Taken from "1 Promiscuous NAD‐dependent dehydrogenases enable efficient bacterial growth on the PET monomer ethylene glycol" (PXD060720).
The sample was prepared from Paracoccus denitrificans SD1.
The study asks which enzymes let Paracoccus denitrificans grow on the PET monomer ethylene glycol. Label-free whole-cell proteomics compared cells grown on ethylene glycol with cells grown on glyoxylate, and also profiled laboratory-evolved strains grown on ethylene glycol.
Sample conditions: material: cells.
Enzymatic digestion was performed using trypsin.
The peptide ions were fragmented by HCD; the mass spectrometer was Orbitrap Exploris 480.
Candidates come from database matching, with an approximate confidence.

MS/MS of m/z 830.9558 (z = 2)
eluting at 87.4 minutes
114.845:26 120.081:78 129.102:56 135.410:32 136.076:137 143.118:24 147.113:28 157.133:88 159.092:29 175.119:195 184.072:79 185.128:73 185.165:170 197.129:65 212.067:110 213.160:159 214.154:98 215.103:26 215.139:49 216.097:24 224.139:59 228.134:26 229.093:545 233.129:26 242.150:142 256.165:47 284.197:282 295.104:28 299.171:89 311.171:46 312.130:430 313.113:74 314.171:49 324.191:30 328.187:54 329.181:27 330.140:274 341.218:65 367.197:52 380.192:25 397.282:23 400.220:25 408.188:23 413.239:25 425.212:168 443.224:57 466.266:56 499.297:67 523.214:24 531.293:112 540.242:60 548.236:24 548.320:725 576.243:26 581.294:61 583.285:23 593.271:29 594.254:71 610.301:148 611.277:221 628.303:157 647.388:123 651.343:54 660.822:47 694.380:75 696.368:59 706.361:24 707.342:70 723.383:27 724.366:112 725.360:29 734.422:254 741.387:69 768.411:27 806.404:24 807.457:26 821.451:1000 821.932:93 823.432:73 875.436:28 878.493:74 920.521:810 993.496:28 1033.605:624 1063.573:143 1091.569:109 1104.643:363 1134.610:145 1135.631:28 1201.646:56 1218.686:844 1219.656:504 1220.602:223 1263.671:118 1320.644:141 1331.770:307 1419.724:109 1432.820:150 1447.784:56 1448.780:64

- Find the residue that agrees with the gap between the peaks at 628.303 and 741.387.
  Spacing 113.084 -> leucine or isoleucine (L/I), residue mass 113.084.

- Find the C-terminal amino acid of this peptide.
  Arginine (R).

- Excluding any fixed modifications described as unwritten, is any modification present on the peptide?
  No, none.

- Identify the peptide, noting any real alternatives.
  NNTLNALVSSVPYIR, secure

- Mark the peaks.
  175.12 y1
548.32 y4
647.39 y5
734.42 y6
821.45 y7
920.52 y8
1033.61 y9
1104.64 y10
1218.69 y11
1331.77 y12
1432.82 y13
229.09 b2
330.14 b3
443.22 b4
628.30 b6
741.39 b7
531.29 y4-NH3
212.07 b2-NH3
312.13 b3-H2O
313.11 b3-NH3
425.21 b4-H2O
540.24 b5-NH3
610.30 b6-H2O
611.28 b6-NH3
723.38 b7-H2O
724.37 b7-NH3
823.43 b8-NH3
157.13 int. AL-CO
185.13 int. AL
185.17 int. LV-CO
197.13 int. VP
213.16 int. LV
215.14 int. TL
216.10 int. NT
228.13 int. LN
284.20 int. ALV
299.17 int. LNA
311.17 int. NTL-H2O
329.18 int. NTL
400.22 int. TLNA
136.08 Y immonium

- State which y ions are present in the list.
  y1, y4, y5, y6, y7, y8, y9, y10, y11, y12 and y13.

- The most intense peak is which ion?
  m/z 821.451 represents y7, namely the last 7 residues (SSVPYIR), charge 1+.